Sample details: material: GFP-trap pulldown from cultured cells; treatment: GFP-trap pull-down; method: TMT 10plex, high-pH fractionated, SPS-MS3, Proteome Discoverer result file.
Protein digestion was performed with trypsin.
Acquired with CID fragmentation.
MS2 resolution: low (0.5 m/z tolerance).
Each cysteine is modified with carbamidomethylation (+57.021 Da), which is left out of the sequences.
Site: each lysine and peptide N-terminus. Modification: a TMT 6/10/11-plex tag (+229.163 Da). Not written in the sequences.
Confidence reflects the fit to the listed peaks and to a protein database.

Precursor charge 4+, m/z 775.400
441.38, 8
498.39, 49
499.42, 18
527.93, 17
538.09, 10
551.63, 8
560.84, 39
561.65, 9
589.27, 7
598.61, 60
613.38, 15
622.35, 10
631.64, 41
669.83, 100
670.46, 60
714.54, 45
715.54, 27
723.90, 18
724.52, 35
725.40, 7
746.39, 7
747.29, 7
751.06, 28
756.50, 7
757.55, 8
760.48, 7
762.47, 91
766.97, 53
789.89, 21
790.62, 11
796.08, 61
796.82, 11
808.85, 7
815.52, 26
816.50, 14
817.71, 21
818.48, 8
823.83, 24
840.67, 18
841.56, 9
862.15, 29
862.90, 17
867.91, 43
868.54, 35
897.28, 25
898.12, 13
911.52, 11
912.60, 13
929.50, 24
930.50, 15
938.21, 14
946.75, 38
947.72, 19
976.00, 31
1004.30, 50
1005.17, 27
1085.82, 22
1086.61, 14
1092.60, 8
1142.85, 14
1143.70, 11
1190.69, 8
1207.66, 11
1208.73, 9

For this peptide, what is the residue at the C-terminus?
The residue is arginine (R).

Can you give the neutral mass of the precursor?
From (m/z − 1.00728) × 4 we get 3097.571 Da.

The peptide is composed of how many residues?
Residue count: 25.

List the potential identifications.
- IQGSEHLYNDHGVIVDYNTTDPLIR (0.99)

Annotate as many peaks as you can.
b16^3 at 669.83, b11^2 or b18^3 at 762.47, b19^3 at 796.08, b14^3 at 598.61, b16^2 at 1004.30, y4 at 498.39, y6 at 714.54, b21^3 at 867.91, b15^3 at 631.64, b13^3 at 560.84, b15^2 at 946.75, y6 iso1 at 715.54, y7 at 815.52, b14^2 at 897.28, y8 at 929.50, b17^2 at 1085.82, y4 iso1 at 499.42, b13^2 at 840.67, b12^3 at 527.93, y8 iso1 at 930.50, y5 at 613.38, y7 iso1 at 816.50, b18^2 at 1142.85, y8-NH3 at 912.60, y8-H2O at 911.52, y10 at 1207.66, y10 iso1 at 1208.73, y10-NH3 at 1190.69, y9 at 1092.60, b6^2 at 441.38

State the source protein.
Tensin-3 (TNS3, Q68CZ2), residues 305 to 329.